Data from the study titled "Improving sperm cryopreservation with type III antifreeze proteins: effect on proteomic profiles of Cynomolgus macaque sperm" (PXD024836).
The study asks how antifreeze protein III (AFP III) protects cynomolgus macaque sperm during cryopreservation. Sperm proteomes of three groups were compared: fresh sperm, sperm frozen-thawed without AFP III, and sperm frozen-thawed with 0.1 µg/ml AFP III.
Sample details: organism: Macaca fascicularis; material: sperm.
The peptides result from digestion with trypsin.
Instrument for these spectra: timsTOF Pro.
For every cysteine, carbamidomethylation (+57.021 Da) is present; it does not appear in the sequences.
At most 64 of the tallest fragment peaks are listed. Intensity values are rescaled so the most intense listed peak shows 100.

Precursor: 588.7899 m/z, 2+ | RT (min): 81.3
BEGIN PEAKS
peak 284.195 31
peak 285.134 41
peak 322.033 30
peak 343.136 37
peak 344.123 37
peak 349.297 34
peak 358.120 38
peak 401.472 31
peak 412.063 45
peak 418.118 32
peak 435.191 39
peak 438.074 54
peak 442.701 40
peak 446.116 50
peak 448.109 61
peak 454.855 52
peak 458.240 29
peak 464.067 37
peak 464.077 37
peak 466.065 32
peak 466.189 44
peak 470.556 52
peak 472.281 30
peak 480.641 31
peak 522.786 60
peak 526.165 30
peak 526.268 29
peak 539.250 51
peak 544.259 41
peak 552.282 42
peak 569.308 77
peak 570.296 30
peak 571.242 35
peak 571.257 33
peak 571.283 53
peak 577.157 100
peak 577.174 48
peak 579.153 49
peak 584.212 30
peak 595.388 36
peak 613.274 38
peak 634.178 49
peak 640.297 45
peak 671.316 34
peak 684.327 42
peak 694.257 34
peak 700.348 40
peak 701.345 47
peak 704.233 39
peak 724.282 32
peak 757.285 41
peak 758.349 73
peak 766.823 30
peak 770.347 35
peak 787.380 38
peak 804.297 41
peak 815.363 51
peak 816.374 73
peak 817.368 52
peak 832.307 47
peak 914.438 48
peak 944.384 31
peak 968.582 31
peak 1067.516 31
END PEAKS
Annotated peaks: 552.282 b5-H2O; 570.296 b5; 701.345 b6; 758.349 b7; 787.380 a8; 815.363 b8; 914.438 y9-H2O
Shortlist:
1. MLLDPMGGIVM [low, 40%]